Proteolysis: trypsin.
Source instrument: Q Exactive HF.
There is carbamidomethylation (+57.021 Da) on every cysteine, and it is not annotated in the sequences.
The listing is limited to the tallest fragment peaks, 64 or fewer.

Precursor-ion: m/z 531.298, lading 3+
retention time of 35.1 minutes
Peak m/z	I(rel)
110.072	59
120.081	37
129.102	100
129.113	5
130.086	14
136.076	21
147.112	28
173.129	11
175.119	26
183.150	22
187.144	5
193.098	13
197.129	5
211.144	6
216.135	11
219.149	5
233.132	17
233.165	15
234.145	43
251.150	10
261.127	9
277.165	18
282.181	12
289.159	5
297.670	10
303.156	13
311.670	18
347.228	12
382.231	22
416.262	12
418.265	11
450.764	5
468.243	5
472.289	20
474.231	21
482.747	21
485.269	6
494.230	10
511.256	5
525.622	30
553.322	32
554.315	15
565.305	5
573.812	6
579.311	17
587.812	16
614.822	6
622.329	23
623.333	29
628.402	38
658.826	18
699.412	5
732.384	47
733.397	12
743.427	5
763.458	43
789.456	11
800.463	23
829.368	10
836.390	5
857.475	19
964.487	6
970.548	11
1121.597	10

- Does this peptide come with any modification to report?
  None to report.

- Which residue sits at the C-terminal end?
  K, that is, lysine.

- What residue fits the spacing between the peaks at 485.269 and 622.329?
  Gap: 137.060 | Match: histidine (H) | Residue mass: 137.059

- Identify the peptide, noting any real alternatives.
  KGGEIHLNDPLAISK
Assignment confidence: near certain

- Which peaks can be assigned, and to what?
  imm. H 110.072
y1-H2O 129.102
y1-NH3 130.086
y1 147.112
PL-CO internal 183.150
PL internal 211.144
y2-H2O 216.135
y2 234.145
IH internal 251.150
PLA internal 282.181
b6-NH3++ 303.156
b6++ 311.670
y3 347.228
y4 418.265
b5-NH3 468.243
b9-NH3++ 474.231
b9++ 482.747
b5 485.269
prec-NH3+++ 525.622
y10++ 554.315
b11-NH3++ 579.311
b11++ 587.812
b12-NH3++ 614.822
b6 622.329
b12++ 623.333
y6 628.402
y14++ 732.384
y7 743.427
y8 857.475
b9 964.487
y9 970.548

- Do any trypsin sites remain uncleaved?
  Missed cleavage count: 1; located after K1.

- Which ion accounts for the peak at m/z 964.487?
  The ion at m/z 964.487 is b9, corresponding to the first 9 residues (KGGEIHLND), charge 1+.

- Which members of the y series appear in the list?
  y1, y2, y3, y4, y6, y7, y8, y9, y10 and y14.

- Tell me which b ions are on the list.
  b5, b6, b9, b11 and b12.